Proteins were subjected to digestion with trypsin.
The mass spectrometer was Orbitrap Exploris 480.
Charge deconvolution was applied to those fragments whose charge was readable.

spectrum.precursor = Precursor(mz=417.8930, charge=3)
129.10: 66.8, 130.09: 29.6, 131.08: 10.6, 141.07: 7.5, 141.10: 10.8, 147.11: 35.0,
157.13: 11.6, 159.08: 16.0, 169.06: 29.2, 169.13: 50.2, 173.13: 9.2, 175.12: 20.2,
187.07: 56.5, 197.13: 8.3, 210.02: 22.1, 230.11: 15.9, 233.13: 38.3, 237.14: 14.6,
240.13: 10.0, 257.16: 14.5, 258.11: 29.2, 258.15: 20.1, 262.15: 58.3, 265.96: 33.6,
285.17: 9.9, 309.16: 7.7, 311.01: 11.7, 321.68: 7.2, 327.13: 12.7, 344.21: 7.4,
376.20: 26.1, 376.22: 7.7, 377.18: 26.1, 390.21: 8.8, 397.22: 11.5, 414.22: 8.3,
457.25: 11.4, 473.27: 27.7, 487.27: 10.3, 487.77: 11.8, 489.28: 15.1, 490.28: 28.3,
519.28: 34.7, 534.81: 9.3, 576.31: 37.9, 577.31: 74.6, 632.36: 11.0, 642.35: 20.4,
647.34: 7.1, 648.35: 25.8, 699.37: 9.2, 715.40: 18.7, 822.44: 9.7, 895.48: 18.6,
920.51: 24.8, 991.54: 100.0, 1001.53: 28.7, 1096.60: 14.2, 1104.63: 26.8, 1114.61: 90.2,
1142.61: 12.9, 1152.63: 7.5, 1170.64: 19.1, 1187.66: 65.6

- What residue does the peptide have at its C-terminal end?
  The residue is lysine (K).

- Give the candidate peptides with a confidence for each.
  M(+15.99)LAGRPHPTQK [99%]

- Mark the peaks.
  991.54: y9 | 129.10: y1-H2O | 233.13: a2 | 147.11: y1 | 130.09: y1-NH3 | 473.27: y4 | 1104.63: y10 | 920.51: y8 | 258.15: y2-NH3 | 715.40: b7-CH4SO | 237.14: y4 2+ | 257.16: y2-H2O | 487.77: y9-NH3 2+ | 487.27: y9-H2O 2+ | 285.17: int. AGR | 197.13: b2-CH4SO | 376.22: y3 | 321.68: b6 2+

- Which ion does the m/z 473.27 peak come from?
  Identity of m/z 473.27: y4 - the last 4 residues (PTQK), charge 1+.

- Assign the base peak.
  m/z 991.54 is assigned as y9, that is, the last 9 residues (AGRPHPTQK), charge 1+.

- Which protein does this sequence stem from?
  Acetyl-CoA carboxylase 1 (ACACA, Q13085), residues 1937 to 1947.

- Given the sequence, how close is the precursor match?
  Theoretical m/z = 417.8924, thus error = +1.4 ppm.